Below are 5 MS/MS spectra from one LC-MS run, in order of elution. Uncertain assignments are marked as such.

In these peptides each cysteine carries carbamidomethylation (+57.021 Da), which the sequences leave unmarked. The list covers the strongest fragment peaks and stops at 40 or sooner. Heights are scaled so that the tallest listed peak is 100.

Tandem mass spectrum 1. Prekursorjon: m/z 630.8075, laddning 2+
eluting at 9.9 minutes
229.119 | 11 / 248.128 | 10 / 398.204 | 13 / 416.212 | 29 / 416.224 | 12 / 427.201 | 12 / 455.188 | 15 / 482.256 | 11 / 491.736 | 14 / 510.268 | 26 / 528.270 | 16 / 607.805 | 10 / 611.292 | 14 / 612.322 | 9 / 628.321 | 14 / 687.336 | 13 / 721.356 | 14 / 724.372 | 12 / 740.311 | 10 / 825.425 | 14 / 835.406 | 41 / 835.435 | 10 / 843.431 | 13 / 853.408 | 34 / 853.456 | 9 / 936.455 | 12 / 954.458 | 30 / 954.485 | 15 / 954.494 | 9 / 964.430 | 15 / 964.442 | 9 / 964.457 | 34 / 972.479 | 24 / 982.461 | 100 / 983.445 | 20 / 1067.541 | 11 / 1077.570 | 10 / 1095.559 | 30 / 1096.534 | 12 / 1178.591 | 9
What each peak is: no assignments
Proposed peptide: unassigned

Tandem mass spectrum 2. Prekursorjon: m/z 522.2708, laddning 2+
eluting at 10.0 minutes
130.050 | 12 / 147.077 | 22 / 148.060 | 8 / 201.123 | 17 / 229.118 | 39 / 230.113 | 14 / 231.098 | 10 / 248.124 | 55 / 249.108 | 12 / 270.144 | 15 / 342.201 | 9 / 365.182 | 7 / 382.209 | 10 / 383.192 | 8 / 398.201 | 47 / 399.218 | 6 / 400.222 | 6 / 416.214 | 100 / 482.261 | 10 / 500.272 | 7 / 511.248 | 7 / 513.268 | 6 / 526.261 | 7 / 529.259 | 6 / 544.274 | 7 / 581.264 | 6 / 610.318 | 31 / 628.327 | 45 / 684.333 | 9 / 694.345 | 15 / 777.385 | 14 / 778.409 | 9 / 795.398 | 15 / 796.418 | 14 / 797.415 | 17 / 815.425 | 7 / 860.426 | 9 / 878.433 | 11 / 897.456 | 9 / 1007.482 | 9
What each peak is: y1-NH3 at 130.050, y1 at 147.077, a2 at 201.123, b2 at 229.118, y2-H2O at 230.113, y2-NH3 at 231.098, y2 at 248.124, internal-PAT at 270.144, b3 at 342.201, y4-H2O at 398.201, b4 at 399.218, internal-LGTQ at 400.222, y4 at 416.214, b5-H2O at 482.261, b5 at 500.272, precursor-H2O++ at 513.268, y5-H2O at 526.261, y5 at 544.274, b6-H2O at 610.318, b6 at 628.327, y7-H2O at 684.333, b8-H2O at 778.409, b8 at 796.418, y8-H2O at 797.415, y8 at 815.425, b9 at 897.456
Proposed peptide: VELGTQPATQ (prob. 0.90)
Molecular formula: C44H74N12O17; Error: -2.3 ppm

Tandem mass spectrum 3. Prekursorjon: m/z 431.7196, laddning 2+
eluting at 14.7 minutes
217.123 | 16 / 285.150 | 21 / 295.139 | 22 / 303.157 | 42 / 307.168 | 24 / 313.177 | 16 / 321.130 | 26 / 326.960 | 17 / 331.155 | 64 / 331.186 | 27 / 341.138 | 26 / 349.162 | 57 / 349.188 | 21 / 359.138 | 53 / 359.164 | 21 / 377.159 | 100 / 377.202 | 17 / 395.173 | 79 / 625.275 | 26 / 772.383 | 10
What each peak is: no assignments
Proposed peptide: not identified

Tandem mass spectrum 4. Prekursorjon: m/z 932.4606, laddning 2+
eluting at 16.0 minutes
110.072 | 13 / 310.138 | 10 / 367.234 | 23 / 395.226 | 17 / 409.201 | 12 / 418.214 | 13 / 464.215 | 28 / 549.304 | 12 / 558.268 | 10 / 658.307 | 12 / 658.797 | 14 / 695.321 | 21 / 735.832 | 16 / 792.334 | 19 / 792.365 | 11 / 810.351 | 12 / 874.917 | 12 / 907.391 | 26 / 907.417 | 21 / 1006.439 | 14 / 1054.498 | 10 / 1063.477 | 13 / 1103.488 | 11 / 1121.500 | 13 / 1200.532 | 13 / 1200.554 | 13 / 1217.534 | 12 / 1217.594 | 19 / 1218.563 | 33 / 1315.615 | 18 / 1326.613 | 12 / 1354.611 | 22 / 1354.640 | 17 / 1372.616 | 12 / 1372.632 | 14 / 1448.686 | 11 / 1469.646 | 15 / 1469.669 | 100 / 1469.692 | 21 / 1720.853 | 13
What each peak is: imm. H at 110.072, internal-PPD at 310.138, a4 at 367.234, b4 at 395.226, internal-PGPPD at 464.215, b6 at 549.304, y5 at 558.268, y12++ at 658.307, y6 at 695.321, y7-H2O at 792.334, y7 at 810.351, b17++ at 874.917, y8 at 907.417, y10-H2O at 1103.488, y10 at 1121.500, y11-H2O at 1200.554, y11 at 1218.563, y12 at 1315.615, y13-H2O at 1354.611, y13 at 1372.632, y14 at 1469.692
Proposed peptide: (-17.03)-QLGLPGPPDVPDHAAYHP (prob. 0.99)
Molecular formula: C86H122N22O25; Error: +6.2 ppm; Protein's organism: Homo sapiens

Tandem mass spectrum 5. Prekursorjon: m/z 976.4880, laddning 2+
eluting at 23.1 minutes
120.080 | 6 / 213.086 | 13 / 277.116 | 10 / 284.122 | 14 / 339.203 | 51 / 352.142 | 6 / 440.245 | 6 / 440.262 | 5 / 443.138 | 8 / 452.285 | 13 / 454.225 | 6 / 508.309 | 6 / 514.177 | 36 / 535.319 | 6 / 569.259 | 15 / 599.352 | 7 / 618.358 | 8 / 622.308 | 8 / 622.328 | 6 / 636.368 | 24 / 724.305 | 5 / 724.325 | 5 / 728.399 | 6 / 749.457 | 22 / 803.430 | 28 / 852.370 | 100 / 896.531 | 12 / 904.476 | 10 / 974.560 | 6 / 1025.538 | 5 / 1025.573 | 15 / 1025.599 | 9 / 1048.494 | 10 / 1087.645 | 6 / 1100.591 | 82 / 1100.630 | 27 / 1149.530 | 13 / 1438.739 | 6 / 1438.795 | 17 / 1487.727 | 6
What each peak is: imm. F at 120.080, internal-DP at 213.086, internal-FE at 277.116, internal-PDA at 284.122, internal-PLQ at 339.203, b4 at 443.138, internal-PLQL at 452.285, internal-PVTPL at 508.309, b5 at 514.177, internal-PLQPV at 535.319, internal-PLQLF at 599.352, internal-PLQPVT at 636.368, b7 at 724.305, internal-PLQLFE at 728.399, y7 at 803.430, b8 at 852.370, y8 at 904.476, b10 at 1048.494, y10 at 1100.591, b11 at 1149.530, y13 at 1438.795, b14 at 1487.727
Proposed peptide: DDPDAPLQPVTPLQLFEG (prob. 0.90)
Molecular formula: C88H134N20O30; Error: +2.0 ppm

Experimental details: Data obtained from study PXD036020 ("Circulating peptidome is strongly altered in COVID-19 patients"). Derived from Homo sapiens. Sample details: material: citrate plasma; extract: peptides (anion exchange enrichment, C18 SPE); clinical group: mild COVID-19. Undigested sample; no protease applied. Acquisition instrument: Q Exactive Plus.